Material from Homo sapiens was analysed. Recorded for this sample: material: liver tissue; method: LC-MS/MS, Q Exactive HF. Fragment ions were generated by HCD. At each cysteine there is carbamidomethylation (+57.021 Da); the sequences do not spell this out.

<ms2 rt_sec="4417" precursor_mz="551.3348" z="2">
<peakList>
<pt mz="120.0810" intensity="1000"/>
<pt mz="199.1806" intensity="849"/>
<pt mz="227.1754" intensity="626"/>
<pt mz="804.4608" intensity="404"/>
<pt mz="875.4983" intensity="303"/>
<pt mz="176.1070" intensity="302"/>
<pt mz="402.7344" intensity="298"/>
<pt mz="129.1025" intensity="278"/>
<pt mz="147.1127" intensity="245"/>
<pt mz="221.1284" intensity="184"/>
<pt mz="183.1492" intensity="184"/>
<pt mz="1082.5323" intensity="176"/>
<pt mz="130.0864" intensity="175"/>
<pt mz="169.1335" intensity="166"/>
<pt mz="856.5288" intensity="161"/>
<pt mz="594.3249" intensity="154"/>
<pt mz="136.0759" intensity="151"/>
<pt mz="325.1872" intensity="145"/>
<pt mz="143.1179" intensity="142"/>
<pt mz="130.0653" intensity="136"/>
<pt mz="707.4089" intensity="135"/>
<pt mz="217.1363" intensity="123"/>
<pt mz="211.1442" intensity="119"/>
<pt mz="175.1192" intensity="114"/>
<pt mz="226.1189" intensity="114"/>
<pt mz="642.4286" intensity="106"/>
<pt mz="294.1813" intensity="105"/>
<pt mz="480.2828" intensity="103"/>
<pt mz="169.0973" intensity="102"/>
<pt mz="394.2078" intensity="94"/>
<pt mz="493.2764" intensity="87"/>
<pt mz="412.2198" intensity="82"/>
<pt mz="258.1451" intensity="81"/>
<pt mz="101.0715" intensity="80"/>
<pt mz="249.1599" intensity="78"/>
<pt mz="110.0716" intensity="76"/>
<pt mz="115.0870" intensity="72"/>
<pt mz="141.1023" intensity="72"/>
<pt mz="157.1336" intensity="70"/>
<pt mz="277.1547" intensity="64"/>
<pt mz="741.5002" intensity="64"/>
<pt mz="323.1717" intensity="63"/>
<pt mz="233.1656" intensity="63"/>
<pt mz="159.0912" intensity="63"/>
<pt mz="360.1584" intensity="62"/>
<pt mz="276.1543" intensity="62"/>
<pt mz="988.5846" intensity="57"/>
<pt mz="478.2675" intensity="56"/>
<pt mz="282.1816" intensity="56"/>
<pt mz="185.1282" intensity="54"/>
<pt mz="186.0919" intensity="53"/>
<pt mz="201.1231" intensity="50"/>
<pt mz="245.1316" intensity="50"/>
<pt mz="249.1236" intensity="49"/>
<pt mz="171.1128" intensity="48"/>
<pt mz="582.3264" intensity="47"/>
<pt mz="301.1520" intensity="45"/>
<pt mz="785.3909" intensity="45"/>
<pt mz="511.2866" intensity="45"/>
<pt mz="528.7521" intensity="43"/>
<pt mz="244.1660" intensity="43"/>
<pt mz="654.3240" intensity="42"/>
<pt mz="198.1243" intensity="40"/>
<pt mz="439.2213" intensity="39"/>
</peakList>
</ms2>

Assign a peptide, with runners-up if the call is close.
LLAPLNSVFK
Est. probability: 99%

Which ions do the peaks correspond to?
147.1127 (y1+) | 294.1813 (y2+) | 480.2828 (y4+) | 594.3249 (y5+) | 707.4089 (y6+) | 804.4608 (y7+) | 402.7344 (y7++) | 875.4983 (y8+) | 988.5846 (y9+) | 227.1754 (b2+) | 129.1025 (y1-H2O+) | 130.0864 (y1-NH3+) | 277.1547 (y2-NH3+) | 199.1806 (a2+) | 141.1023 (internal-AP-CO) | 157.1336 (internal-LA-CO) | 169.0973 (internal-AP) | 183.1492 (internal-PL-CO) | 185.1282 (internal-LA) | 211.1442 (internal-PL) | 282.1816 (internal-LAP) | 301.1520 (internal-NSV) | 325.1872 (internal-PLN) | 412.2198 (internal-PLNS) | 511.2866 (internal-PLNSV) | 120.0810 (imm(F))

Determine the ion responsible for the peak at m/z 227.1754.
Peak at m/z 227.1754, assigned b2+: the first 2 residues (LL), charge 1+.